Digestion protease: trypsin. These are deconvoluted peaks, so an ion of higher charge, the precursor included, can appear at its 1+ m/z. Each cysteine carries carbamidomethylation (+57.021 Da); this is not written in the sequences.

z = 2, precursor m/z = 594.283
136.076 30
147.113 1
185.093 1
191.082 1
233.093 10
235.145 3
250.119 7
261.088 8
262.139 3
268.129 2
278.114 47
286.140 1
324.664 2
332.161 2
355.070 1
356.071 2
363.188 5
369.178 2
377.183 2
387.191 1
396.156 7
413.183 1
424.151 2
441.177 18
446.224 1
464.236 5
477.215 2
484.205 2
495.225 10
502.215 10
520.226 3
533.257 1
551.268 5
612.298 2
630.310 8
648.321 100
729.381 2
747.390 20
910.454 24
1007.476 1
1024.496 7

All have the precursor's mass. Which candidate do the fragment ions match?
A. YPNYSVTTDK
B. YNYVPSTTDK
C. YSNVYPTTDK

YNYVPSTTDK, listed as B. b and y ion matches: 5 for A, 12 for B and 5 for C.

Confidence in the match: 0.99
Fragment assignments:
  648.32 y6
  278.11 b2
  136.08 immonium Y
  910.45 y8
  747.39 y7
  441.18 b3
  502.22 int PSTTD
  261.09 b2-NH3
  630.31 y6-H2O
  1024.50 y9
  250.12 a2
  551.27 y5
  464.24 y4
  363.19 y3
  262.14 y2
  424.15 b3-NH3
  377.18 int NYV
  324.66 y6++
  729.38 y7-H2O
  268.13 int PST-H2O
  387.19 int PSTT
  413.18 a3
  185.09 int PS
  286.14 int PST
  1007.48 y9-NH3
  147.11 y1
  533.26 y5-H2O
  446.22 y4-H2O